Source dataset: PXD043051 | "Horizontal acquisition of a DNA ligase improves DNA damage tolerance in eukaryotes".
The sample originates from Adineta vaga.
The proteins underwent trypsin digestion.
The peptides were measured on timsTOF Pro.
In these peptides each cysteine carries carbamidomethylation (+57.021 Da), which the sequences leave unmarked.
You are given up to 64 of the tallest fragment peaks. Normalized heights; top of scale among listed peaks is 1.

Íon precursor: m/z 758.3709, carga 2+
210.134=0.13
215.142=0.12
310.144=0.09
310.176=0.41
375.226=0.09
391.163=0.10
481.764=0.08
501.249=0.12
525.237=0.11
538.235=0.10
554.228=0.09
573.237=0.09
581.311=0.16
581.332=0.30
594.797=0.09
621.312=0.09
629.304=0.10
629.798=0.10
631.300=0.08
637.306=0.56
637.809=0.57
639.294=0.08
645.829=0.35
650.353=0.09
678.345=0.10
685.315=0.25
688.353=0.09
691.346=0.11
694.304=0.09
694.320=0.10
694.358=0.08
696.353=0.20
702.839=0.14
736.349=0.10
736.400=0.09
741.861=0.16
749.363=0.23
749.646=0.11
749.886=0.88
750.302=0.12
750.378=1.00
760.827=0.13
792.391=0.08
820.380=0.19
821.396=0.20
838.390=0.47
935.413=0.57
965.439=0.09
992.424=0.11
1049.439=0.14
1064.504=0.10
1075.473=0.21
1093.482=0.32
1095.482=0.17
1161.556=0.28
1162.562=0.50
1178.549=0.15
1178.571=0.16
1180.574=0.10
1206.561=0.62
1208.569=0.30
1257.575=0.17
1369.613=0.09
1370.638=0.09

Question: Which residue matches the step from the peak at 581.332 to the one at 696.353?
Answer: Observed difference: 115.021. Matching residue: asparagine (N) with deamidation. Residue mass: 115.027.

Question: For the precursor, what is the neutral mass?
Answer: The expression (m/z − 1.00728) × 2 evaluates to 1514.727 Da.

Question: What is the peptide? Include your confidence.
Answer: IEYREEN(+0.98)GTIYK
Estimated confidence: very high, 99%

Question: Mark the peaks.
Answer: 215.142 -> a2, 310.176 -> y2, 538.235 -> b9-H2O^2+, 581.332 -> y5, 637.306 -> y10^2+, 637.809 -> y10^2+ 13C, 678.345 -> y6-H2O, 685.315 -> b11^2+, 691.346 -> b5, 696.353 -> y6, 749.363 -> precursor-H2O^2+, 792.391 -> a6, 820.380 -> b6, 935.413 -> b7, 992.424 -> b8, 1075.473 -> b9-H2O, 1093.482 -> b9, 1178.571 -> a10, 1206.561 -> b10, 1369.613 -> b11

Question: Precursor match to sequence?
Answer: Since the calculated m/z is 758.3699, the error works out to +1.3 ppm.

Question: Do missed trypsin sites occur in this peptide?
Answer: Count: 1. Location: after R4.